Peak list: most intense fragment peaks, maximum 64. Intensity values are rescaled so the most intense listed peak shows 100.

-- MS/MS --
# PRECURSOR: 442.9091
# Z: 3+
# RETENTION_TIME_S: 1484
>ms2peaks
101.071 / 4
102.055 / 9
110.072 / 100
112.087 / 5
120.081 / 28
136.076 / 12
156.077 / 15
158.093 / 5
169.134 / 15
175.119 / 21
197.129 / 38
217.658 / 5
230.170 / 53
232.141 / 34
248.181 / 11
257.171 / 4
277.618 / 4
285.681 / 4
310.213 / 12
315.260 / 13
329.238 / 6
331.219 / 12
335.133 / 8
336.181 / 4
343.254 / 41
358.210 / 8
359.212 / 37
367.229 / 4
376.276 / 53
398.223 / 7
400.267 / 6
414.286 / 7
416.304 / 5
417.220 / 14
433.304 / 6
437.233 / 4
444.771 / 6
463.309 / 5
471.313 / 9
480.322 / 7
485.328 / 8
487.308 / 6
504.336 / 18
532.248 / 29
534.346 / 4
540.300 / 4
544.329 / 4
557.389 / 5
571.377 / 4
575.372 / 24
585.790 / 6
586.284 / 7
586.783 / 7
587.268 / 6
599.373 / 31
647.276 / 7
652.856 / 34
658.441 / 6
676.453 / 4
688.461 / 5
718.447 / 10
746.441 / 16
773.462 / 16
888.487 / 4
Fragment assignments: 110.07 -> H immonium, 112.09 -> R-NH3 immonium, 120.08 -> F immonium, 158.09 -> y1-NH3, 175.12 -> y1, 230.17 -> whole tag, 232.14 -> y2, 315.26 -> a1, 343.25 -> b1, 437.23 -> parent-NH3³⁺, 485.33 -> b3, 571.38 -> a4, 599.37 -> b4, 718.45 -> a5, 746.44 -> b5
Interpretation: (tmt)-LAANFHPDGR
Assignment confidence: 0.99
Alternative assignments: none in contention
Molecular formula: C56[13C]4H92N17[15N]O16; Calculated mass: 1325.7043 Da; Bonds covered: 6 of 9; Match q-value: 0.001; From protein: TBC1 domain family member 25 (Tbc1d25, B1WBS1); Location: 362-371

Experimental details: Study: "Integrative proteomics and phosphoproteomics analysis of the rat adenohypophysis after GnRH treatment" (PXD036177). Source organism: Rattus norvegicus. Experimental condition: material: adenohypophysis; multiplexed conditions: negative control and GnRH (gonadorelin) treated. Proteins were subjected to digestion with trypsin. Precursors were fragmented using HCD; instrument: Q Exactive HF.